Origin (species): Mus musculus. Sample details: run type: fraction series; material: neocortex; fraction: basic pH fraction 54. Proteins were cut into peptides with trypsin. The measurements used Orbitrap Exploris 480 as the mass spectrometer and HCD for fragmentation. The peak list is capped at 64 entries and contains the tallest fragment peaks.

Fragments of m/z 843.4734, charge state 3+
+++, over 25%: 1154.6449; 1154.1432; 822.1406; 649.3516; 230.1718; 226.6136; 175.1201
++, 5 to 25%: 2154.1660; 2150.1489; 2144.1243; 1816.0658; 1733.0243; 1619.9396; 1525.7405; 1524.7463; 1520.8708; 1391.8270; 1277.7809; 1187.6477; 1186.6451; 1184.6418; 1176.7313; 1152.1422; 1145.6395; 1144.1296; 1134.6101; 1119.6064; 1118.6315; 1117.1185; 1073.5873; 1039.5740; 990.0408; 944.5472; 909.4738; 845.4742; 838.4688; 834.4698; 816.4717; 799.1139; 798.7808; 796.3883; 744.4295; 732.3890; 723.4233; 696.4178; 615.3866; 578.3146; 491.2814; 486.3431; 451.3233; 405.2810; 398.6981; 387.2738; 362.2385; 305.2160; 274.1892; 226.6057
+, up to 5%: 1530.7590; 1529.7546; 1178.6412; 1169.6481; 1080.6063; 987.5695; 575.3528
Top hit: (+304.21)-GESAM(+15.99)LVENTK(+304.21)EEVIVR
Conf.: almost certain
Formula: C96[13C]14H188N24[15N]4O36S | Calculated mass: 2527.3813 Da | Intensity explained: 53% | Protein: Reticulon-4 (Rtn4, Q99P72) | Species: Mus musculus
Marked peaks: parent-CH4SO+++ (822.1406); y1+ (175.1201); b4+ (649.3516); y10+ (1520.8708); b5-CH4SO+ (732.3890); b5+ (796.3883); y4+ (486.3431); y9+ (1391.8270); y5+ (615.3866); b3+ (578.3146); b2+ (491.2814); b6-CH4SO+ (845.4742); y11+ (1619.9396); b7-CH4SO+ (944.5472); y6+ (744.4295); b6+ (909.4738); y3+ (387.2738); y8+ (1277.7809); intact tag (305.2160); y13-CH4SO+ (1816.0658); y12+ (1733.0243); y16-NH3+ (2150.1489); y7+ (1176.7313); y2+ (274.1892); y9++ (696.4178); b15-NH3++ (1119.6064); b1+ (362.2385); b8-CH4SO+ (1073.5873)